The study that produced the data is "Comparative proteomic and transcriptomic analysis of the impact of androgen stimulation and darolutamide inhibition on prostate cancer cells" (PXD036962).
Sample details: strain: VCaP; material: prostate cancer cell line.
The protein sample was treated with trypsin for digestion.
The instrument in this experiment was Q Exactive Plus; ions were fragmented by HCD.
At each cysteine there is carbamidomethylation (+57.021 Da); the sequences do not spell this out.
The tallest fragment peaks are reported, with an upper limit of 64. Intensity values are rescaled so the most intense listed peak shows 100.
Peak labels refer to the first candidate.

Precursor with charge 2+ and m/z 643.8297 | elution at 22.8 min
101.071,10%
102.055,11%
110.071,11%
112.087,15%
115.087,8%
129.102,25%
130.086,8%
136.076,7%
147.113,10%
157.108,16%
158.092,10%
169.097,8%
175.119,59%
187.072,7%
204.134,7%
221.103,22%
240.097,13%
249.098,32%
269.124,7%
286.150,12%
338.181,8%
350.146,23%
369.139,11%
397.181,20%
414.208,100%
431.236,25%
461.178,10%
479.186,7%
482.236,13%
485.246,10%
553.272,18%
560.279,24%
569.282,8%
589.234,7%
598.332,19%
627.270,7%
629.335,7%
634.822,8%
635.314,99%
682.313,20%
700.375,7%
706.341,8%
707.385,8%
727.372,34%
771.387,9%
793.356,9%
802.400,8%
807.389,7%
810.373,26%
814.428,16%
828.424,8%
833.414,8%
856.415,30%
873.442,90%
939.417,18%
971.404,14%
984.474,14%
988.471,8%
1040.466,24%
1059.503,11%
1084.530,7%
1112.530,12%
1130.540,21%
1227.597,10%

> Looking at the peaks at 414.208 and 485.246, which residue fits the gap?
That is a gap of 71.038, so it matches alanine (A) (residue mass 71.037).

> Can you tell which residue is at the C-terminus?
Residue: arginine (R).

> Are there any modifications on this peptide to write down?
No, there is none to report.

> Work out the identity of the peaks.
101.07 [imm(Q)], 102.06 [imm(E)], 112.09 [imm(R-NH3)], 157.11 [y1-H2O], 158.09 [y1-NH3], 175.12 [y1], 187.07 [internal AD], 286.15 [y2-NH3], 397.18 [b4-NH3], 414.21 [b4], 431.24 [y3], 485.25 [b5], 560.28 [y4], 598.33 [b6], 634.82 [precursor-H2O^2], 635.31 [precursor-NH3^2], 727.37 [b7], 802.40 [y6], 828.42 [a8], 856.42 [b8], 873.44 [y7], 984.47 [b9], 988.47 [y8], 1059.50 [y9], 1084.53 [a10], 1112.53 [b10], 1130.54 [y10]

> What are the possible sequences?
RAADALEEQQR, probability 0.99